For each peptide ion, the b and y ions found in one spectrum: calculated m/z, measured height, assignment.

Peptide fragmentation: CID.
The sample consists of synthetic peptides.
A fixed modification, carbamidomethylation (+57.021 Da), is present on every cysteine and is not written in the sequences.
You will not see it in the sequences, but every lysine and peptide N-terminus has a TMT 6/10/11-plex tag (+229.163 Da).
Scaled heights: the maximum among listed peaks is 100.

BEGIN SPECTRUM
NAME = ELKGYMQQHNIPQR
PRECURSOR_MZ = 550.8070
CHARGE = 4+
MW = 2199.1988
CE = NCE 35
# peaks
* 175.1190 7% "y1"
* 257.1608 2% "y4^2"
* 314.1823 1% "y5^2"
* 340.8493 1% "y8^3"
* 359.2128 3% "b1"
* 382.7117 20% "y6^2"
* 384.5294 2% "y9^3"
* 400.2303 51% "y3"
* 415.2810 7% "b3^2"
* 438.8839 3% "y10^3"
* 443.7917 12% "b4^2"
* 446.7410 3% "y7^2"
* 457.8911 5% "y11^3"
* 472.2969 4% "b2"
* 510.7703 22% "y8^2"
* 513.3143 35% "y4"
* 525.3234 88% "b5^2"
* 563.3045 92% "b10^3"
* 576.2905 2% "y9^2"
* 576.9771 8% "y12^3"
* 590.8436 40% "b6^2"
* 600.9992 44% "b11^3"
* 614.6717 7% "y13^3"
* 627.3573 58% "y5"
* 633.3502 6% "b12^3"
* 654.8729 65% "b7^2"
* 676.0363 11% "b13^3"
* 686.3329 3% "y11^2"
* 718.9022 100% "b8^2"
* 764.4162 20% "y6"
* 787.4317 4% "b9^2"
* 844.4531 3% "b10^2"
* 892.4748 4% "y7"
* 900.9952 3% "b11^2"
END SPECTRUM